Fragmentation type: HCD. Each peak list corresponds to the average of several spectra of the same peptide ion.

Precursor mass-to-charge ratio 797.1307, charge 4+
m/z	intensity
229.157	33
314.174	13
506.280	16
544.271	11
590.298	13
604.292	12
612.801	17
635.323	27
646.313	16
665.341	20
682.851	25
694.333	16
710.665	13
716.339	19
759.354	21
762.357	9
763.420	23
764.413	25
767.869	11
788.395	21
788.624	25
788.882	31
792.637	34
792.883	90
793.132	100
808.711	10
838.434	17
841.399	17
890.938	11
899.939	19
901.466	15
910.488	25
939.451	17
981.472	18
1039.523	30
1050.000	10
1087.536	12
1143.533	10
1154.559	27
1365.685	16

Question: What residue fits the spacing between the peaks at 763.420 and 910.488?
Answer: Gap of 147.068 observed, consistent with residue mass 147.068 for phenylalanine (F).

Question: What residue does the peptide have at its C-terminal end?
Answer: Arginine, symbol R.

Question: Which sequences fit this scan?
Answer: QPRPGEVHGEHYFFVNHDEFKEMISR
Confidence: 0.95

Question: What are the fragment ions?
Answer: 506.280 -> y4; 544.271 -> b10++; 604.292 -> b11-NH3++; 612.801 -> b11++; 635.323 -> y5; 646.313 -> y10++; 665.341 -> b6; 694.333 -> b12++; 716.339 -> b18+++; 759.354 -> b19+++; 762.357 -> y18+++; 763.420 -> y6; 764.413 -> b7; 767.869 -> b13++; 792.637 -> parent-H2O++++; 792.883 -> parent-NH3++++; 793.132 -> parent-NH3++++ isotope; 841.399 -> b14++; 890.938 -> b15++; 899.939 -> y14++; 901.466 -> b8; 910.488 -> y7; 939.451 -> b16-NH3++; 981.472 -> y15++; 1039.523 -> y8; 1050.000 -> y16++; 1087.536 -> b10; 1154.559 -> y9

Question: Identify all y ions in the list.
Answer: y4, y5, y6, y7, y8, y9, y10, y14, y15, y16 and y18.

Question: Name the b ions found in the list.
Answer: b6, b7, b8, b10, b11, b12, b13, b14, b15, b18 and b19.

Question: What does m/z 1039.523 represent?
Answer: That peak, m/z 1039.523, is y8: the last 8 residues (EFKEMISR), charge 1+.

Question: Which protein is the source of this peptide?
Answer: Guanylate kinase (gmk, P60546), residues 43 to 68.